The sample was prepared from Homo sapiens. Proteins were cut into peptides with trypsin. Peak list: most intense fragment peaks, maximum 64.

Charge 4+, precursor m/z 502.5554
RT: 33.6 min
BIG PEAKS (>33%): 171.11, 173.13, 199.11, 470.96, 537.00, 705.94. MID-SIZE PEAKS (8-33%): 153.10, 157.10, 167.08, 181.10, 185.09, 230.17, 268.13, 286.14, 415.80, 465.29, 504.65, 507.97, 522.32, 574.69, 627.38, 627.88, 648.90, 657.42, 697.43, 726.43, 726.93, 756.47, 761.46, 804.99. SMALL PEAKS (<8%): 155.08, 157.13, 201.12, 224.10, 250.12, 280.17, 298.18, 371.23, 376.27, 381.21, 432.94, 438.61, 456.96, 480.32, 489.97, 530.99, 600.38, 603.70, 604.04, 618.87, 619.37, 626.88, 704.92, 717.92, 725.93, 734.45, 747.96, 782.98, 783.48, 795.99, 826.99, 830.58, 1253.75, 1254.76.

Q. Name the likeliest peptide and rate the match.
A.
* TPSLPTPPTREPK(+229.16)K(+229.16), 0.99

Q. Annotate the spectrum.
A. int(PS-CO) at 157.10, int(PS-H2O) at 167.08, a2 at 171.11, int(SL-CO) at 173.13, b2-H2O at 181.10, int(PS) at 185.09, b2 at 199.11, int(SL) at 201.12, cleaved tag at 230.17, b3-H2O at 268.13, int(PSL-H2O) at 280.17, b3 at 286.14, int(PSL) at 298.18, y1 at 376.27, b4-H2O at 381.21, y3++ at 415.80, y7+++ at 438.61, y8+++ at 470.96, y4++ at 480.32, y9+++ at 504.65, y10+++ at 537.00, y11+++ at 574.69, y6-NH3++ at 600.38, y12+++ at 603.70, y12+++ isotope at 604.04, y7-NH3++ at 648.90, y7++ at 657.42, y8-NH3++ at 697.43, y8++ at 705.94, y9-NH3++ at 747.96, y9++ at 756.47, y10-H2O++ at 795.99, y10++ at 804.99, y3 at 830.58

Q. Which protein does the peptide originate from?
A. Microtubule-associated protein tau (MAPT, P10636), residues 529 to 542.

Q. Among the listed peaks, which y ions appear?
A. y1, y3, y4, y7, y8, y9, y10, y11 and y12.

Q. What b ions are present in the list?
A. b2 and b3.

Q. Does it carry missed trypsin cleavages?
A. 2: after R10 and K13.